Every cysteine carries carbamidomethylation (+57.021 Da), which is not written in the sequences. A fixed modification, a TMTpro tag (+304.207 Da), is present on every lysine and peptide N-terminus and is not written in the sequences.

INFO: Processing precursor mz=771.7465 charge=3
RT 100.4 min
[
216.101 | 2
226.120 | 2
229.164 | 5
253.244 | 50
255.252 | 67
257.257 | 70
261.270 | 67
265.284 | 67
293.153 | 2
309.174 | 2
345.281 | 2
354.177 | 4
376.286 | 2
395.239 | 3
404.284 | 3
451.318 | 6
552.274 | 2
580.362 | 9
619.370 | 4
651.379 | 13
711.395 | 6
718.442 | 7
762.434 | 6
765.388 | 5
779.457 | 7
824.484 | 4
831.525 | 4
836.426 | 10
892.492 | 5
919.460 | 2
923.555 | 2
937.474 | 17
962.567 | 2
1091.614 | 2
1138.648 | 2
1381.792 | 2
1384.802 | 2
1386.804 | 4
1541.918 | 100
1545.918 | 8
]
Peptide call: CSVNATPQQMLQAEK
Confidence: probable
Molecular formula: C85[13C]14H167N23[15N]4O31S2
Theoretical neutral mass: 2312.2114 Da
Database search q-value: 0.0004
Order taken from the database: C1-S2, V3-N4, P7-L11, Q12-A13
Assignments: 451.318 y1 | 552.274 b2 | 580.362 y2 | 762.434 y4-NH3 | 765.388 b4 | 779.457 y4 | 836.426 b5 | 919.460 b6-H2O | 937.474 b6
Likely also present: VSQVIMEK (2+, m/z 771.46): 619.370 b3 | 718.442 b4 | 824.484 y4 | 831.525 b5 | 923.555 y5 | 962.567 b6 | 1091.614 b7 | 1138.648 y7

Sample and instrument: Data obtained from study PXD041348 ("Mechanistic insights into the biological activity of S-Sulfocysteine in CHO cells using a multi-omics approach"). Sample organism: Cricetulus griseus. Conditions of this sample: run type: fraction series; strain: CHO-K1 GS; material: cells; extract: tryptic peptides, high pH reversed-phase fraction; fraction: fraction 3. Digestion: trypsin. The measurements were made on timsTOF Pro.